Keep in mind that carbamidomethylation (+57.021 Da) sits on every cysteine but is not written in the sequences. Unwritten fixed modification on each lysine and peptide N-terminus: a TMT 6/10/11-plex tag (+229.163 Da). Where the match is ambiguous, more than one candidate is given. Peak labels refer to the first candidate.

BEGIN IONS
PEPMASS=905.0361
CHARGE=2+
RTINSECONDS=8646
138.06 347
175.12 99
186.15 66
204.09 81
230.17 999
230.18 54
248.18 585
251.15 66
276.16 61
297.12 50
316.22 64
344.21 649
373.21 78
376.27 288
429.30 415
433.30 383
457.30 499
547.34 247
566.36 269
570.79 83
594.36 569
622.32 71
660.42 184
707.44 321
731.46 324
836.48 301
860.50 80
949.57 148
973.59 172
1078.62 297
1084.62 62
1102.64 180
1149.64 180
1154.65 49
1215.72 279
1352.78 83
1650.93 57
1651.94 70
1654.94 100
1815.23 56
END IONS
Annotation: 230.17 = whole tag, 251.15 = int LH, 316.22 = a1, 344.21 = b1, 376.27 = y1, 429.30 = a2, 433.30 = y2, 457.30 = b2, 547.34 = y3, 566.36 = a3, 594.36 = b3, 660.42 = y4, 707.44 = b4, 731.46 = y5, 836.48 = b5, 860.50 = y6, 949.57 = b6, 973.59 = y7, 1078.62 = b7, 1084.62 = y8-H2O, 1102.64 = y8, 1149.64 = b8, 1215.72 = y9, 1352.78 = y10
Possible identities:
- NLHLELEALNGK: 99%
Monoisotopic mass: 1808.0562 Da | Intensity explained: 79% | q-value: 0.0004 | Organism: Homo sapiens | Stretches of unproven order: none

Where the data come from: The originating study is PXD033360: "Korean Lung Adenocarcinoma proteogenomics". Organism: Homo sapiens. Sample conditions: material: lung tissue; clinical group: never-smoker lung adenocarcinoma without EGFR or ALK alteration; extract: tryptic peptides, high-pH reversed-phase fraction, global proteome; fraction: 2. Peptides were produced with trypsin as the protease. The instrument was Q Exactive, and the fragmentation method was HCD.